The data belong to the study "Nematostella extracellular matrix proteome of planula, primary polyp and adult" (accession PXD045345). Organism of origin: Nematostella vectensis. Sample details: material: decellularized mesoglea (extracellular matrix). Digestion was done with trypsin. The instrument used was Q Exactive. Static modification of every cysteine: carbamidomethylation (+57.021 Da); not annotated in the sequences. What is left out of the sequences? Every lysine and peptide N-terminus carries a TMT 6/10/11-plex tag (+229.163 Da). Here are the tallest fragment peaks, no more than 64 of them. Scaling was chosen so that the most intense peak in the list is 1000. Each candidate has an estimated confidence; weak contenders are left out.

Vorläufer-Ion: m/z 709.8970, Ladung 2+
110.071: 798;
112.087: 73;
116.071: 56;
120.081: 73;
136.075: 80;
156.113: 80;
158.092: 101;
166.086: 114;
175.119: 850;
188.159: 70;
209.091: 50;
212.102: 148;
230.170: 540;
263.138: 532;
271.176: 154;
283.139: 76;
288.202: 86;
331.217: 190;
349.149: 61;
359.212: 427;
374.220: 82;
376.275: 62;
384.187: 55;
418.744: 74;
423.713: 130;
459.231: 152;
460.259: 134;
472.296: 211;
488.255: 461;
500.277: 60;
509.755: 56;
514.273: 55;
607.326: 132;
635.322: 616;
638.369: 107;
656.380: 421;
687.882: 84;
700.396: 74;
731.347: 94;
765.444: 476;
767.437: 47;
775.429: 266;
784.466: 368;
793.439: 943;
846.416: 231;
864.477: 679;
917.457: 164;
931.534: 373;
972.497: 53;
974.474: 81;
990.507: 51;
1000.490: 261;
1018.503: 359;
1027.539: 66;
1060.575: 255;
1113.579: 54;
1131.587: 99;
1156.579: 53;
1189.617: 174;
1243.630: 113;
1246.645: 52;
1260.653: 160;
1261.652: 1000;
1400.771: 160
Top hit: EEFPNATILR 99%
Mods: only the fixed ones
Formula: C61[13C]4H104N15[15N]O19
Theoretical neutral mass: 1417.7768 Da
From protein: NADH dehydrogenase [ubiquinone] 1 alpha subcomplex subunit 9, mitochondrial (NEMVEDRAFT_v1g246453, A7SNV3)
Location: 185-194
Species: Nematostella vectensis
Order taken from the database: P4-N5
Peak identities: 112.087 is immonium R-NH3 | 120.081 is immonium F | 158.092 is y1-NH3 | 175.119 is y1 | 230.170 is intact tag | 271.176 is y2-NH3 | 283.139 is internal-PNA | 288.202 is y2 | 331.217 is a1 | 359.212 is b1 | 384.187 is internal-PNAT | 460.259 is a2 | 488.255 is b2 | 607.326 is a3 | 635.322 is b3 | 767.437 is y7-NH3 | 784.466 is y7 | 846.416 is b5 | 917.457 is b6 | 931.534 is y8 | 990.507 is a7 | 1000.490 is b7-H2O | 1018.503 is b7 | 1060.575 is y9 | 1113.579 is b8-H2O | 1131.587 is b8